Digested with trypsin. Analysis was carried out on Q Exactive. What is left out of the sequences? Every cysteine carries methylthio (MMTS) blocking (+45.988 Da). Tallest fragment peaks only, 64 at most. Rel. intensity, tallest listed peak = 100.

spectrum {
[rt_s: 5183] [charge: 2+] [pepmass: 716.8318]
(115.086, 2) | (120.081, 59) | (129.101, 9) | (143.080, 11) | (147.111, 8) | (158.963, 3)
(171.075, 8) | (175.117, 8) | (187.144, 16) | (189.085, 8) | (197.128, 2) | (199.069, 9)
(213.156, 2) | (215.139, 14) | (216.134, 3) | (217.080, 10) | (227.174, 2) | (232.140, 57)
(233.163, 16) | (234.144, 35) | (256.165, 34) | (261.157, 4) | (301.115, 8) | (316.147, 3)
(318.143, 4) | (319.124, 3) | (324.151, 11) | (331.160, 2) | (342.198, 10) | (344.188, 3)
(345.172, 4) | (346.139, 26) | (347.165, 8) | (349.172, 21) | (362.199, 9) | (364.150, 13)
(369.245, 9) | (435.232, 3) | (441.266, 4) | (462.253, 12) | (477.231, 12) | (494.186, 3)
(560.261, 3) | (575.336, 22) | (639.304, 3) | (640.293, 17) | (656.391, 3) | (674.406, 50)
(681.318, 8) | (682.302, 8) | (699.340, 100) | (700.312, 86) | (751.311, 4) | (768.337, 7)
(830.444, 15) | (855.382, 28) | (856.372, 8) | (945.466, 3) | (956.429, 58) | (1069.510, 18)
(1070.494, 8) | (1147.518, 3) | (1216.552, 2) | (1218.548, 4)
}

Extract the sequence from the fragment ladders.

Neutral precursor mass: 1431.649 Da, from m/z 716.8318 at charge 2+.

For the y series, read from the C-terminus and start from water plus a proton (19.018):
y1 147.111: +128.093 = K
y2 234.144: +87.033 = S
y3 362.199: +128.055 = Q
y5 640.293: +278.094 = a gap (could be D + Y, or F + M, or M + M(+15.99), in either order)
y6 768.337: +128.044 = Q
y7 855.382: +87.045 = S
y9 1069.510: +214.128 = a gap (could be L/I + T, in either order)
The last y ion falls 363.15 short of MH+, which corresponds to an unread stretch

The b series goes from the N-terminus, and its starting value is a proton (1.007):
b2 217.080: +216.073 = a gap (could be D + T, or E + S, in either order)
b3 364.150: +147.070 = F
b4 477.231: +113.081 = L/I
b? 956.429: +479.198 = an unread stretch

b 477.231 plus y 855.382 differs from the neutral mass plus two protons by 101.05 = T
b 956.429 plus y 640.293 differs from the neutral mass plus two protons by 163.06 = Y
b 956.429 plus y 362.199 differs from the neutral mass plus two protons by 115.04 = D

Reading, N- to C-terminus: [216.073]FLTSQYDQSK (unresolved stretches are given as masses). Any L could be I.

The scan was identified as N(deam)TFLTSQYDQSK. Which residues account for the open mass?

N(deam)T weighs 216.075, for the gap of 216.073.
Its calculated mass is 1431.652 Da, and the precursor gives 1431.649.

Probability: 99%
Fragment matches: 120.081 = immonium F | 129.101 = y1-18 | 147.111 = y1 | 189.085 = a2 | 199.069 = b2-18 | 216.134 = y2-18 | 217.080 = b2 | 234.144 = y2 | 344.188 = y3-18 | 345.172 = y3-17 | 346.139 = b3-18 | 362.199 = y3 | 364.150 = b3 | 477.231 = b4 | 494.186 = internal SQYD | 560.261 = b5-18 | 640.293 = y5 | 751.311 = y6-17 | 768.337 = y6 | 855.382 = y7 | 956.429 = b8 | 1069.510 = y9 | 1216.552 = y10